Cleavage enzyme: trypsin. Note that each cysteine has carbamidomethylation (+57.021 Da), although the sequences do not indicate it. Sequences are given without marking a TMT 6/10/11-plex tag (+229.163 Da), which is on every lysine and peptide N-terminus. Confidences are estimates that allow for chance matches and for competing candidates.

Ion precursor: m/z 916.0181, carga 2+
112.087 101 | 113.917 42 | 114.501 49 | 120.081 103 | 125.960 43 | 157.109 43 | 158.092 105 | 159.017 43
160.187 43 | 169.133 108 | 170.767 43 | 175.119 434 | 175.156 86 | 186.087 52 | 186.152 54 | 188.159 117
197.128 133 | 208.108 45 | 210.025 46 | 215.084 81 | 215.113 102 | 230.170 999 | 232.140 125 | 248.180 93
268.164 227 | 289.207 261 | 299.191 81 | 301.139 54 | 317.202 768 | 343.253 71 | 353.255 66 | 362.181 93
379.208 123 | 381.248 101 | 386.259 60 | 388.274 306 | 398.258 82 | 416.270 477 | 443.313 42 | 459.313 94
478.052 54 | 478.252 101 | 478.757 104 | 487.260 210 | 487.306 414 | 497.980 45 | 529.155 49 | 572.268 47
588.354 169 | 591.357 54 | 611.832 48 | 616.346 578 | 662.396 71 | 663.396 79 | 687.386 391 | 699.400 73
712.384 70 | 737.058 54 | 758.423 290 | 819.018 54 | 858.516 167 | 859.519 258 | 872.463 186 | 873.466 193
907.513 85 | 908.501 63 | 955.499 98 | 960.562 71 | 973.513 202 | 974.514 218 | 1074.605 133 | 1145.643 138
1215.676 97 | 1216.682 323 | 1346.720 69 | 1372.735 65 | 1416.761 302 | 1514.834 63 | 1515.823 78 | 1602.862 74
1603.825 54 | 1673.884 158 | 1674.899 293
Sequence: SVAEAANTPVALVFGR
ID confidence: secure
Mods: only the fixed ones
Formula: C79[13C]4H136N21[15N]O24
Theoretical neutral mass: 1830.0202 Da
Precursor error: +0.8 ppm
Matched intensity: 65%
Fragment matches: 112.087 -> imm(R-NH3); 120.081 -> imm(F); 157.109 -> y1-H2O; 158.092 -> y1-NH3; 169.133 -> int. PV-CO; 175.119 -> y1; 186.087 -> int. AN; 197.128 -> int. PV; 215.113 -> y2-NH3; 230.170 -> tag ion; 232.140 -> y2; 268.164 -> int. PVA; 289.207 -> a1; 317.202 -> b1; 362.181 -> y3-NH3; 379.208 -> y3; 381.248 -> int. PVAL; 388.274 -> a2; 398.258 -> b2-H2O; 416.270 -> b2; 459.313 -> a3; 487.306 -> b3; 588.354 -> a4; 591.357 -> y5; 616.346 -> b4; 662.396 -> y6; 687.386 -> b5; 758.423 -> b6; 858.516 -> y8; 872.463 -> b7; 873.466 -> b7+i; 955.499 -> b8-H2O; 973.513 -> b8; 974.514 -> b8+i; 1215.676 -> y12; 1514.834 -> y15